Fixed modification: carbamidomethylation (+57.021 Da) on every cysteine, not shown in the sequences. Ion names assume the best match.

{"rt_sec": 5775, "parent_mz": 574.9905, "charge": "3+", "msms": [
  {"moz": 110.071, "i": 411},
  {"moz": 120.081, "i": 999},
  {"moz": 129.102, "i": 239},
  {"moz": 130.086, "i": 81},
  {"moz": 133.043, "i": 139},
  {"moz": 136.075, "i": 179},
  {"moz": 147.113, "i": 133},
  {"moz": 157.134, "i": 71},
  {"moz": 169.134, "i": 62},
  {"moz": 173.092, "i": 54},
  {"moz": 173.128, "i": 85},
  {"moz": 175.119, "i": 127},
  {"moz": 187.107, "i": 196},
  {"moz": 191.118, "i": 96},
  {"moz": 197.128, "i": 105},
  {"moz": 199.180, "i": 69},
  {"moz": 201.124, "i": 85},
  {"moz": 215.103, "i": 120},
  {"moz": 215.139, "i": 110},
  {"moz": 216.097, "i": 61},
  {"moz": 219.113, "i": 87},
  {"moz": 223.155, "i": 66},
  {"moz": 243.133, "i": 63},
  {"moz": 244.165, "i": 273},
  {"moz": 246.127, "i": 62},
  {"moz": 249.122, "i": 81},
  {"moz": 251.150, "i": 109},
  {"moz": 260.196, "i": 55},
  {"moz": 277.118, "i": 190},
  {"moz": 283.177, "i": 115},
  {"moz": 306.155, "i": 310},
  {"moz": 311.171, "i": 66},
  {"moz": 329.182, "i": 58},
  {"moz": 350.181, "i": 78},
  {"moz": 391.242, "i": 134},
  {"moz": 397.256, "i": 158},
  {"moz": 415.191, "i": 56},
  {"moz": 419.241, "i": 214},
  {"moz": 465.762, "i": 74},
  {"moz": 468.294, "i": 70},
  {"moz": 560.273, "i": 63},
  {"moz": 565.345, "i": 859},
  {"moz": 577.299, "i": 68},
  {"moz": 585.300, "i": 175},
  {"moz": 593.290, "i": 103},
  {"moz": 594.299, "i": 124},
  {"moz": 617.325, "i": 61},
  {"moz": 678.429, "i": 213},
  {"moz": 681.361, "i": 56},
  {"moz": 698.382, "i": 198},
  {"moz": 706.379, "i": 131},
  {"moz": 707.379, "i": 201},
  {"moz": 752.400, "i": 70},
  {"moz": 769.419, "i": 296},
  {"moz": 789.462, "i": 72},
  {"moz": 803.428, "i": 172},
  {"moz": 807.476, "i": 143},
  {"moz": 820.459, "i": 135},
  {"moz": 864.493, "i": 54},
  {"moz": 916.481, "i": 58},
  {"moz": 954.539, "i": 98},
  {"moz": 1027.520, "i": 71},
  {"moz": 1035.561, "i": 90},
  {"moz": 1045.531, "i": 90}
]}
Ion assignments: y1 at 147.113 | y2 at 260.196 | y3 at 397.256 | y4 at 468.294 | y5 at 565.345 | y5 2+ at 283.177 | y6 at 678.429 | y7 at 807.476 | y8 at 954.539 | b4 at 415.191 | b6 at 585.300 | b7 at 698.382 | b8 at 769.419 | b9 at 916.481 | b10 at 1045.531 | y1-H2O at 129.102 | y1-NH3 at 130.086 | y7-H2O at 789.462 | b7-NH3 at 681.361 | b8-NH3 at 752.400 | b10-H2O at 1027.520 | internal AF-CO at 191.118 | internal EI-CO at 215.139 | internal AF at 219.113 | internal HI-CO at 223.155 | internal EI at 243.133 | internal FE-CO at 249.122 | internal HI at 251.150 | internal FE at 277.118 | internal PAH at 306.155 | internal IPAH at 419.241 | H immonium at 110.071 | F immonium at 120.081
Candidate: NGKDLGLAFEIPAHIK
Match probability: 0.99
Other possibilities: none close
Elemental formula: C79H127N21O22; Precursor mass error: +1.9 ppm; Explained intensity: 65%; Protein match: ATP-dependent RNA helicase DDX1 (Ddx1, Q91VR5); Residues: 208-223; Protein's organism: Mus musculus; Neutral mass: 1721.950 Da; Residues the ladder does not order: N1-D4, L5-G6

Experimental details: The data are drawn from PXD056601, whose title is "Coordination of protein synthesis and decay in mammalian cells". The sample was taken from Mus musculus. For digestion, trypsin was used. Instrument and fragmentation method: Orbitrap Exploris 480, HCD.